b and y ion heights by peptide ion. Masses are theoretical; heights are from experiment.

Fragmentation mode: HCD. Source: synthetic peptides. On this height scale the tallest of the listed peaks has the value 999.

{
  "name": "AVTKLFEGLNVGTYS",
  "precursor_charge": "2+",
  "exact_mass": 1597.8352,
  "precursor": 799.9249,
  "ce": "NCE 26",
  "masses": [269.113, 789.451, 959.556, 1172.667, 586.837, 1073.599, 660.408, 537.303, 427.182, 513.340, 640.294, 1330.737, 526.251, 665.872, 171.113, 615.348, 370.161, 1229.689, 400.255, 272.160, 810.399, 846.472, 939.442, 1428.737, 480.282, 1086.510, 714.872, 747.404, 753.378, 1327.689],
  "heights": [999, 410, 330, 330, 320, 290, 270, 260, 230, 220, 220, 220, 190, 160, 150, 110, 100, 100, 90, 70, 60, 60, 60, 40, 30, 30, 20, 20, 20, 20],
  "label": ["y2", "b7", "b9", "b11", "b11^2+", "b10", "b6", "b10^2+", "y4", "b5", "y6", "b13", "y5", "b13^2+", "b2", "b12^2+", "y3", "b12", "b4", "b3", "y8", "b8", "y9", "y13", "b9^2+", "y10", "y13^2+", "b14^2+", "y7", "y12"]
}

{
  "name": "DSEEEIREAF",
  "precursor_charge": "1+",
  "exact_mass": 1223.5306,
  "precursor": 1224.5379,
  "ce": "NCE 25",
  "masses": [1109.511, 635.351, 893.436, 859.379, 764.394, 988.422, 1059.459, 590.194, 703.278, 461.151, 522.267, 1022.479],
  "heights": [999, 350, 200, 140, 130, 100, 100, 90, 40, 20, 20, 20],
  "label": ["y9", "y5", "y7", "b7", "y6", "b8", "b9", "b5", "b6", "b4", "y4", "y8"]
}

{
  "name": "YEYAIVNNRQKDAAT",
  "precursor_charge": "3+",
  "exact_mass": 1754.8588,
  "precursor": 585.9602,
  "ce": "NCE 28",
  "masses": [732.384, 293.113, 650.852, 615.333, 796.905, 558.791, 456.177, 1017.507, 509.257, 1116.576, 120.066, 527.214],
  "heights": [999, 460, 320, 210, 190, 150, 50, 40, 30, 30, 20, 20],
  "label": ["y13^2+", "b2", "y12^2+", "y11^2+", "y14^2+", "y10^2+", "b3", "y9", "y9^2+", "y10", "y1", "b4"]
}

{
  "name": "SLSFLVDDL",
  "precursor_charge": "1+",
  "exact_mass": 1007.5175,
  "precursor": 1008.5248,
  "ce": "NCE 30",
  "masses": [435.224, 288.155, 548.308, 201.123, 247.129, 362.156, 461.224, 647.376, 574.308, 132.102, 721.377],
  "heights": [999, 963, 892, 856, 250, 250, 178, 178, 143, 71, 71],
  "label": ["b4", "b3", "b5", "b2", "y2", "y3", "y4", "b6", "y5", "y1", "y6"]
}

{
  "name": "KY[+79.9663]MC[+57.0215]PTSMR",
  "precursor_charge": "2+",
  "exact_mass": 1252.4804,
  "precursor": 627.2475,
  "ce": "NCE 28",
  "masses": [591.292, 1125.393, 882.363, 751.323, 372.132, 663.203, 175.119, 503.172, 393.191, 494.239, 861.303, 376.165, 1079.376, 306.159],
  "heights": [999, 929, 859, 490, 330, 270, 220, 130, 110, 50, 50, 40, 40, 30],
  "label": ["y5", "y8", "y7", "y6", "b2", "b4", "y1", "b3", "y3", "y4", "b6", "y6^2+", "b8", "y2"]
}

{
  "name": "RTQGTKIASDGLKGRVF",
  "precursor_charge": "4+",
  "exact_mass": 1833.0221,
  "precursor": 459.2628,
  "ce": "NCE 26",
  "masses": [388.742, 529.783, 525.291, 581.833, 478.277, 544.284],
  "heights": [999, 666, 500, 500, 333, 333],
  "label": ["y7^2+", "b10^2+", "y10^2+", "y11^2+", "y4", "b5"]
}

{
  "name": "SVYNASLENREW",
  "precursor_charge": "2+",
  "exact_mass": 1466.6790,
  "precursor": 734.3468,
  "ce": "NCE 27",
  "masses": [933.442, 1004.480, 1118.522, 733.326, 1281.586, 846.410, 604.284, 187.108, 535.251, 641.297, 350.171, 1263.596, 490.241, 632.302, 205.097, 464.214, 1134.554, 622.283, 334.140],
  "heights": [999, 579, 559, 460, 420, 390, 280, 230, 180, 160, 120, 110, 90, 90, 80, 60, 60, 20, 10],
  "label": ["y7", "y8", "y9", "y5", "y10", "y6", "y4", "b2", "b5", "y10^2+", "b3", "b11", "y3", "b11^2+", "y1", "b4", "b10", "b6", "y2"]
}

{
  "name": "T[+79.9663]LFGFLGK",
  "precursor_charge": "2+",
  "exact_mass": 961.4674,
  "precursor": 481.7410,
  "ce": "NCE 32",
  "masses": [668.377, 521.308, 781.461, 204.134, 317.218, 464.287, 147.113, 391.234, 261.158, 334.692, 295.105],
  "heights": [999, 579, 370, 200, 170, 70, 60, 50, 40, 40, 20],
  "label": ["y6", "y5", "y7", "y2", "y3", "y4", "y1", "y7^2+", "y5^2+", "y6^2+", "b2"]
}

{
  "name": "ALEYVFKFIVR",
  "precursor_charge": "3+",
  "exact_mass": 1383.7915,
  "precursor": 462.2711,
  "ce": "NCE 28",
  "masses": [600.842, 536.321, 809.503, 534.340, 657.384, 185.128, 662.435, 454.789, 405.255, 908.572, 387.271, 175.119, 274.187, 331.721, 314.171, 1071.635],
  "heights": [999, 380, 330, 290, 280, 190, 180, 160, 120, 120, 80, 60, 50, 40, 20, 20],
  "label": ["y9^2+", "y8^2+", "y6", "y4", "y10^2+", "b2", "y5", "y7^2+", "y6^2+", "y7", "y3", "y1", "y2", "y5^2+", "b3", "y8"]
}

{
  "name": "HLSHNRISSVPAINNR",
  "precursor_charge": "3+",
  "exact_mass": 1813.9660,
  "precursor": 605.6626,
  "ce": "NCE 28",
  "masses": [782.919, 251.150, 684.379, 839.461, 342.693, 566.305, 739.403, 516.770, 587.326, 175.119, 373.196, 516.289, 650.349, 670.873, 1131.602, 338.182, 473.254, 957.511],
  "heights": [999, 434, 358, 302, 207, 207, 94, 75, 57, 38, 38, 38, 38, 38, 38, 19, 19, 19],
  "label": ["y14^2+", "b2", "y6", "y15^2+", "y6^2+", "b10^2+", "y13^2+", "b9^2+", "y5", "y1", "b6^2+", "y4", "b12^2+", "y12^2+", "b10", "b3", "b8^2+", "y9"]
}

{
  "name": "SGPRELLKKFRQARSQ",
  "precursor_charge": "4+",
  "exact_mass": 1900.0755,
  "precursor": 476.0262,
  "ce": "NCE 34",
  "masses": [510.789, 574.836, 586.348, 640.341, 605.355, 631.378, 446.741, 527.257, 753.425, 145.061, 383.560, 458.949, 589.305, 147.076, 320.674, 398.215, 421.254, 461.247, 687.920, 752.441, 881.520, 234.108, 264.132, 340.861, 373.207, 553.997, 556.665, 585.676],
  "heights": [999, 999, 421, 397, 361, 337, 313, 253, 241, 84, 84, 72, 72, 60, 48, 48, 48, 48, 36, 36, 36, 24, 24, 24, 24, 24, 24, 24],
  "label": ["y8^2+", "y9^2+", "y14^3+", "b6", "y15^3+", "y10^2+", "y7^2+", "b5", "b7", "b2", "y9^3+", "y11^3+", "y5", "y1", "b6^2+", "b4", "y10^3+", "y4", "y11^2+", "y12^2+", "b8", "y2", "b5^2+", "y8^3+", "y6^2+", "y13^3+", "b14^3+", "b15^3+"]
}